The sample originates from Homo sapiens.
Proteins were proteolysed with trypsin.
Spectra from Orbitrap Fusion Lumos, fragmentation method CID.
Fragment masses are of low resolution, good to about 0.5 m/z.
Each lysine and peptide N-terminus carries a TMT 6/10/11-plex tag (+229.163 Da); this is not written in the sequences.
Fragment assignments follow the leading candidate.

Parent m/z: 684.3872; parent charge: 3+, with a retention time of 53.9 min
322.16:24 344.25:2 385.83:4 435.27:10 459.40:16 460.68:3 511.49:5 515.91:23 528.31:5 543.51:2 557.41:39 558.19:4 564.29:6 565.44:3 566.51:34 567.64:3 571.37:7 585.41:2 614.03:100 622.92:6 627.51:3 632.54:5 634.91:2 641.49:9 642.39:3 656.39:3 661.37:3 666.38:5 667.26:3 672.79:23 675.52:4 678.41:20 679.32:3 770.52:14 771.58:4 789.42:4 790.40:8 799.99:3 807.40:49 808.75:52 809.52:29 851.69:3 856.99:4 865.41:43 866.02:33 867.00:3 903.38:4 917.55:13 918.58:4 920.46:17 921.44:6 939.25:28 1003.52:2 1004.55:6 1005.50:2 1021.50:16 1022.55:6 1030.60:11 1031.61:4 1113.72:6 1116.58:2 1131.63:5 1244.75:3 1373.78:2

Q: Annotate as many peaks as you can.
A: b9-H2O++ (614.03), b12++ (808.75), y6 (807.40), b13++ (865.41), b8-H2O++ (557.41), b8++ (566.51), b14++ (939.25), y2 (322.16), b7++ (515.91), y7 (920.46), y8 (1021.50), b6++ (459.40), b5 (770.52), b6 (917.55), b7 (1030.60), y3 (435.27), y10++ or b4 (641.49), y6-NH3 (790.40), y8 M+1 (1022.55), y8-NH3 (1004.55), y7 M+1 (921.44), b9++ (622.92), y4 (564.29), b8 (1131.63), b3 (528.31), b7 M+1 (1031.61), b6 M+1 (918.58), b5 M+1 (771.58), b9 (1244.75), b12-H2O++ (799.99), y5-NH3 (661.37), y7++ (460.68), y9-H2O (1116.58), b10 (1373.78), y8-H2O (1003.52), b1 (344.25), y8-NH3 M+1 (1005.50)

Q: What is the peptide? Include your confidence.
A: NIAIEFLTLENEIFR (almost certain)

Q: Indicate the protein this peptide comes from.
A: Structural maintenance of chromosomes protein 4 (SMC4, Q9NTJ3), residues 303 to 317.

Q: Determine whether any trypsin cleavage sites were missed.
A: There are none.